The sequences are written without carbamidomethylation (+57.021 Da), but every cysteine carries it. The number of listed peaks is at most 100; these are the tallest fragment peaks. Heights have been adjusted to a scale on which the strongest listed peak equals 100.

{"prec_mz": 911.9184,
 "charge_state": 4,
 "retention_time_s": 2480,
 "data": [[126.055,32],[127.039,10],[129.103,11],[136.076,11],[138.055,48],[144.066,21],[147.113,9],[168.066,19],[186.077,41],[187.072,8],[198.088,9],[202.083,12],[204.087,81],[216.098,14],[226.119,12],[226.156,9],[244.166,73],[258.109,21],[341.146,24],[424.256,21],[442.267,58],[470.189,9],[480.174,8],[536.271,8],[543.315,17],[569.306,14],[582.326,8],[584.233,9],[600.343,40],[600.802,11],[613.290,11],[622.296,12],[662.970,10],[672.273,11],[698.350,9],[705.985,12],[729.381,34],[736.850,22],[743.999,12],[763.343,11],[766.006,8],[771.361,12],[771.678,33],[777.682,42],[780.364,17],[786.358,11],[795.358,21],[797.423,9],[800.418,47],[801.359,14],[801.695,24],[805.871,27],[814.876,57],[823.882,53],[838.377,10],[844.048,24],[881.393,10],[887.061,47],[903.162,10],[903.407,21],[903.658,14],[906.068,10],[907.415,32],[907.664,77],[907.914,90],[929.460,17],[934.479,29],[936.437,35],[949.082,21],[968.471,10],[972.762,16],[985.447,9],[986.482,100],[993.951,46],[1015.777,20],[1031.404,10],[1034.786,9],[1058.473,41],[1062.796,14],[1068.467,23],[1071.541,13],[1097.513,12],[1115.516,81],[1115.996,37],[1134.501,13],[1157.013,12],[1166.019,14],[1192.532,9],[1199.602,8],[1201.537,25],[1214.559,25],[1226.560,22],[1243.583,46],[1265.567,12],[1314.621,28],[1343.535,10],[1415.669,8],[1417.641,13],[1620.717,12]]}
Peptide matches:
1) TVRPDEVHHQSGESSPQDENTAQEGEAEGTPTPK (confidence 0.99)
Molecular formula: C148H230N46O62
Precursor error: +5.1 ppm
Intensity explained: 72%
Backbone bonds with an ion: 25 of 33
Annotated peaks: y1-18 = 129.103; y1 = 147.113; int. GE = 187.072; int. QS-18 = 198.088; int. QS = 216.098; int. PQ = 226.119; y2-18 = 226.156; y2 = 244.166; int. QE = 258.109; int. PQD = 341.146; y4-18 = 424.256; y4 = 442.267; int. PQDE = 470.189; b9^2 = 536.271; y5 = 543.315; b5 = 569.306; y6-18 = 582.326; int. PQDEN = 584.233; y12-18^2 = 613.290; y12^2 = 622.296; b18^3 = 662.970; b6 = 698.350; b19^3 = 705.985; y7 = 729.381; b13^2 = 736.850; b20^3 = 743.999; b14-18^2 = 771.361; b21^3 = 777.682; b14^2 = 780.364; b7 = 797.423; y8 = 800.418; b22^3 = 801.359; b22^3 M+1 = 801.695; b15-18^2 = 814.876; b15^2 = 823.882; b23^3 = 844.048; b24^3 = 887.061; b25^3 = 906.068; precursor-18^4 = 907.415; precursor-17^4 = 907.664; precursor-17^4 M+1 = 907.914; y9 = 929.460; b8 = 934.479; b17^2 = 936.437; b26^3 = 949.082; y10-18 = 968.471; b27^3 = 972.762; b18-17^2 = 985.447; y10 = 986.482; b18^2 = 993.951; b28^3 = 1015.777; b29^3 = 1034.786; b19^2 = 1058.473; b30^3 = 1068.467; b9 = 1071.541; y11-18 = 1097.513; y11 = 1115.516; b32^3 = 1134.501; b21-18^2 = 1157.013; b21^2 = 1166.019; b22-18^2 = 1192.532; b10 = 1199.602; b22^2 = 1201.537; y12-17 = 1226.560; y12 = 1243.583; b23^2 = 1265.567; y13 = 1314.621; y14 = 1415.669

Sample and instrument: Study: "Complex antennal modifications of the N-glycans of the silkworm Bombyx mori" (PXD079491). In terms of species, the sample is from Bombyx mori. Experimental condition: extract: HILIC glycopeptide enrichment, trypsin in-solution digest. Protease for the digest: trypsin. The measurements used Q Exactive HF as the mass spectrometer and HCD for fragmentation.